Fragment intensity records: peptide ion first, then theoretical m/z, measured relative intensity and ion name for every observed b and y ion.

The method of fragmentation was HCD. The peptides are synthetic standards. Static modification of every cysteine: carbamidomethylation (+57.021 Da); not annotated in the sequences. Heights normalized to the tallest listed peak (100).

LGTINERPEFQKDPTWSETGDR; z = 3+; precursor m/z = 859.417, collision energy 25
[
[171.113,2] b2
[175.119,10] y1
[272.160,5] b3
[385.245,1] b4
[448.215,4] y4
[524.738,16] y9++
[577.258,3] y5
[582.252,5] y10++
[628.330,2] b6
[643.330,5] b11++
[646.299,8] y11++
[664.290,13] y6
[707.378,10] b12++
[764.891,100] b13++
[783.863,7] y13++
[784.431,3] b7
[813.418,4] b14++
[850.369,15] y7
[863.942,6] b15++
[896.910,6] y15++
[951.417,5] y8
[956.981,8] b16++
[974.961,6] y16++
[1000.497,1] b17++
[1010.527,6] b9
[1039.482,1] y17++
[1048.469,65] y9
[1065.019,3] b18++
[1096.504,13] y18++
[1115.542,2] b19++
[1153.046,5] y19++
[1157.595,4] b10
[1163.496,24] y10
[1201.567,9] b21++
[1203.570,2] y20++
[1232.080,2] y21++
[1285.654,11] b11
[1291.591,3] y11
[1413.749,3] b12
[1528.775,5] b13
]

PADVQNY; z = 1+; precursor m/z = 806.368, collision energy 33
[
[169.097,12] b2
[182.081,7] y1
[284.124,100] b3
[296.124,7] y2
[383.193,45] b4
[424.183,10] y3
[511.251,26] b5
[523.251,2] y4
[625.294,8] b6
]

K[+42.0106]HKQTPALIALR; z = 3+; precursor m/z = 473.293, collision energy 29
[
[175.119,20] y1
[236.666,4] y4++
[282.666,6] b4++
[288.203,13] y2
[308.172,27] b2
[333.190,16] b5++
[359.240,69] y3
[377.253,39] y7++
[381.716,6] b6++
[417.235,26] b7++
[427.777,2] y8++
[436.267,6] b3
[472.324,100] y4
[473.777,37] b8++
[530.319,5] b9++
[555.853,5] y10++
[564.325,8] b4
[585.408,79] y5
[624.383,7] y11++
[656.445,49] y6
[665.373,23] b5
[753.498,55] y7
[833.463,12] b7
[854.546,2] y8
[946.547,7] b8
]

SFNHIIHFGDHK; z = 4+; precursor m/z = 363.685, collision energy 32
[
[147.113,54] y1
[235.108,11] b2
[247.454,3] y6+++
[284.172,100] y2
[302.148,14] y5++
[370.677,20] y6++
[456.220,52] y4
[483.761,10] y8++
[486.210,17] b4
[552.291,4] y9++
[599.294,12] b5
[603.289,68] y5
[609.312,10] y10++
[712.378,5] b6
[740.347,27] y6
[853.432,20] y7
[966.516,5] y8
]

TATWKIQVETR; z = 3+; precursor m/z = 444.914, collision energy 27
[
[173.092,45] b2
[175.119,5] y1
[274.140,3] b3
[276.167,26] y2
[405.209,25] y3
[437.261,58] y7++
[504.278,33] y4
[530.301,50] y8++
[580.825,100] y9++
[616.343,32] y10++
[632.336,45] y5
[745.420,66] y6
[873.515,43] y7
]

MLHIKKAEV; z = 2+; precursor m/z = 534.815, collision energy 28
[
[118.086,2] y1
[245.132,6] b2
[247.129,2] y2
[382.191,31] b3
[411.755,2] b7++
[412.753,100] y7++
[446.261,7] y4
[469.295,18] y8++
[476.276,32] b8++
[495.275,9] b4
[574.356,18] y5
[623.370,3] b5
[687.440,22] y6
[751.465,4] b6
[822.502,5] b7
[824.499,21] y7
[937.583,2] y8
[951.544,2] b8
]

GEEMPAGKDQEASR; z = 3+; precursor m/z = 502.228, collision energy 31
[
[175.119,3] y1
[187.071,29] b2
[262.151,1] y2
[316.114,24] b3
[333.188,3] y3
[417.209,2] y7++
[445.720,10] y8++
[462.231,3] y4
[481.239,14] y9++
[529.765,100] y10++
[590.289,6] y5
[595.285,13] y11++
[659.806,6] y12++
[705.316,10] y6
[833.411,2] y7
[890.433,10] y8
[961.470,6] y9
[1058.522,3] y10
]

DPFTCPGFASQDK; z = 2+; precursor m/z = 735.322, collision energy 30
[
[147.113,4] y1
[213.087,21] b2
[262.140,5] y2
[360.155,25] b3
[390.198,3] y3
[425.209,3] y8++
[461.203,21] b4
[477.230,14] y4
[505.224,7] y9++
[548.267,11] y5
[621.234,10] b5
[629.282,2] y11++
[677.808,6] y12++
[695.336,4] y6
[752.357,10] y7
[849.410,100] y8
[922.376,1] b8
[993.413,3] b9
[1009.441,40] y9
[1110.488,34] y10
[1257.557,11] y11
]

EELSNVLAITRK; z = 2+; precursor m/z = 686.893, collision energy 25
[
[147.113,5] y1
[259.092,42] b2
[303.214,6] y2
[372.177,14] b3
[404.262,24] y3
[457.793,4] y8++
[459.209,5] b4
[501.309,17] y9++
[517.346,26] y4
[557.851,56] y10++
[573.251,6] b5
[588.383,53] y5
[613.841,2] b11++
[622.372,13] y11++
[672.320,23] b6
[701.467,100] y6
[785.404,6] b7
[800.535,22] y7
[856.441,6] b8
[914.578,25] y8
[969.525,3] b9
[1001.610,41] y9
[1070.573,1] b10
[1114.694,16] y10
[1226.674,3] b11
]

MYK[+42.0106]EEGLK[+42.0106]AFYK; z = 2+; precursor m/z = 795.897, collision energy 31
[
[147.113,15] y1
[295.111,15] b2
[310.176,30] y2
[447.207,6] b7++
[457.245,30] y3
[465.217,72] b3
[528.282,43] y4
[532.260,1] b8++
[594.259,8] b4
[648.845,17] y10++
[698.387,35] y5
[723.302,3] b5
[730.377,5] y11++
[780.323,1] b6
[811.471,13] y6
[868.493,57] y7
[893.407,4] b7
[997.535,74] y8
[1126.578,100] y9
[1296.683,48] y10
[1459.747,7] y11
]

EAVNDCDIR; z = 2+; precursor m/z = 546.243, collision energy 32
[
[175.119,18] y1
[201.087,44] b2
[288.203,62] y2
[300.155,3] b3
[396.669,5] y6++
[403.230,10] y3
[446.203,3] y7++
[563.261,34] y4
[678.288,44] y5
[792.331,100] y6
[891.399,29] y7
[962.436,3] y8
]

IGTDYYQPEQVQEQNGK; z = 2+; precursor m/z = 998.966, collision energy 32
[
[147.113,2] y1
[171.113,6] b2
[204.134,8] y2
[272.160,4] b3
[318.177,13] y3
[387.187,14] b4
[446.236,11] y4
[550.251,9] b5
[575.278,19] y5
[578.783,2] y10++
[703.337,21] y6
[713.314,5] b6
[802.405,15] y7
[841.373,6] b7
[930.464,8] y8
[1059.506,4] y9
[1156.559,100] y10
[1195.527,1] b10
[1284.618,7] y11
[1447.681,9] y12
[1610.745,2] y13
]